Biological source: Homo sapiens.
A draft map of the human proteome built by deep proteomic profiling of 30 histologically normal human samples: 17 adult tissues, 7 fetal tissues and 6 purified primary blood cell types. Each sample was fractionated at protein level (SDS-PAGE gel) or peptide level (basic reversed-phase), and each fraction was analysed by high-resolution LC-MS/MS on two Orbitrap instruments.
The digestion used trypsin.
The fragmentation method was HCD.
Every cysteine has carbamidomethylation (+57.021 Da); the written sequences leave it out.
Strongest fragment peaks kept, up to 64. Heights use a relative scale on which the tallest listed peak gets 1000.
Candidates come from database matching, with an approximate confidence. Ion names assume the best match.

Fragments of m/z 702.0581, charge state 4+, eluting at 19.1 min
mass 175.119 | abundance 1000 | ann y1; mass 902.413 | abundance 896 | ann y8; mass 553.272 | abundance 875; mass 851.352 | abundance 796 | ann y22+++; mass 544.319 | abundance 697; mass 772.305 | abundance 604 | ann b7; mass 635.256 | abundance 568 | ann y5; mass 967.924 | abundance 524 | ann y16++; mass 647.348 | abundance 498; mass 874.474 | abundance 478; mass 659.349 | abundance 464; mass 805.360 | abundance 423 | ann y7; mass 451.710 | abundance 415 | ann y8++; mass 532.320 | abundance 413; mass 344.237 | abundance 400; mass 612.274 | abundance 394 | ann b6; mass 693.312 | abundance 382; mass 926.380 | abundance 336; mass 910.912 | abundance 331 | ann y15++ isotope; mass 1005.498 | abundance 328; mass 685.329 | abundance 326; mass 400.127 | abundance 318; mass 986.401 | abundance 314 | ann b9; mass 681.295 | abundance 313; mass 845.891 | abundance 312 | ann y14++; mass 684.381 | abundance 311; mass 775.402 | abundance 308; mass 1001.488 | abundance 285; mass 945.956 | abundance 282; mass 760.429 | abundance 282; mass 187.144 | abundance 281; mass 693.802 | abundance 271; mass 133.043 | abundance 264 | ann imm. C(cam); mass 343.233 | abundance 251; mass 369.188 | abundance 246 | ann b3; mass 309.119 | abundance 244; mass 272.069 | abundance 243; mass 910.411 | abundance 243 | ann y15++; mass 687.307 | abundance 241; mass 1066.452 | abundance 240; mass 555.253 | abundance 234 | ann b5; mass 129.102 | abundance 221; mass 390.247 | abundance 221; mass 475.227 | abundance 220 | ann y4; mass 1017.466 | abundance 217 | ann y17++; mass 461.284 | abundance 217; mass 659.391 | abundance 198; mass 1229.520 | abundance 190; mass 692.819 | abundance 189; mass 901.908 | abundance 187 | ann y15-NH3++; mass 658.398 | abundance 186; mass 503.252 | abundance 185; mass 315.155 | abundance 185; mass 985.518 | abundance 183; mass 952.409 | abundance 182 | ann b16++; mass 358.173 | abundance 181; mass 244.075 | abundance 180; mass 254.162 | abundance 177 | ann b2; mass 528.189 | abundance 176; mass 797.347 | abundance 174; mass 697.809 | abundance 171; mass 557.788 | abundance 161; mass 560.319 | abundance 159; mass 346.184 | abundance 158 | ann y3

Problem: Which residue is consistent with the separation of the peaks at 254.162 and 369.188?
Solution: Difference 115.026, in line with aspartate (D) (residue mass 115.027).

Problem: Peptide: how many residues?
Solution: Residues: 24.

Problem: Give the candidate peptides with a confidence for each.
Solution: {"RPDGEGCVDENECRTKPGICENGR": 0.99}